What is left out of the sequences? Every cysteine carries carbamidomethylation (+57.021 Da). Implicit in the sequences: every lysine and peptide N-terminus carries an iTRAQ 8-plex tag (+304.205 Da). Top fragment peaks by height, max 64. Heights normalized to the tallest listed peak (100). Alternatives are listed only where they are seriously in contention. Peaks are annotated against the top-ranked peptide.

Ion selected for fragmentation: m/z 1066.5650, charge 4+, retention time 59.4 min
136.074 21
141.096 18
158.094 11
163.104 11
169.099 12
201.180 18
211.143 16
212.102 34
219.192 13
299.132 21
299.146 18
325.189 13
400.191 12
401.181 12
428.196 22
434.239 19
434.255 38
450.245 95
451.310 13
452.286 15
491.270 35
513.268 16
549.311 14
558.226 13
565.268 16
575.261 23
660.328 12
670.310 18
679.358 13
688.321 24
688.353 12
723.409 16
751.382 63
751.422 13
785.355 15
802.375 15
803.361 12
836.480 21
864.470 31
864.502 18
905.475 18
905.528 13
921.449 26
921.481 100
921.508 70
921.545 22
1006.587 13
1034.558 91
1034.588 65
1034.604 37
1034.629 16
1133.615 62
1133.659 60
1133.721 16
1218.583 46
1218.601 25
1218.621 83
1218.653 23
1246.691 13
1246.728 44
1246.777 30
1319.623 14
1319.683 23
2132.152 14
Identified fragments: y4 (450.245); y5 (565.268); y8 (905.475); y11 (1218.601); y12 (1319.683); y12++ (660.328); b1 (434.255); b2 (491.270); b4 (751.382); b5 (864.470); b6 (921.508); b7 (1034.588); b8 (1133.659); b9 (1246.728); y1-NH3 (158.094); a5 (836.480); a7 (1006.587); internal PNS (299.132); internal PLLQ (452.286); internal PNSFEL (688.321); Imm-Y (136.074)
Putative peptide: EGPYIGLVIPNSFELNPLLQNPAYTPSENIIDFAGR
How sure: probable
Modified residues: only the fixed ones | Calculated mass: 4262.2206 Da | Backbone bonds with an ion: 13 of 35 | Residues whose order the peaks leave open: P3-Y4, P10-Y24, P26-E28, N29-I31, F33-R36

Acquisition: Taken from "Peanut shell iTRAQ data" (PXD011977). organism=Arachis hypogaea. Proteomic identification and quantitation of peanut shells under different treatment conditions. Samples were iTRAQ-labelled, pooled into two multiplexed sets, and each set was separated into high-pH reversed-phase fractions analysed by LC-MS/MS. The sample: run type: fraction series; material: shell; extract: high-pH reversed-phase peptide fraction; itraq channels: mixed treatment conditions. The protease here was trypsin. The mass spectrometer was TripleTOF 5600.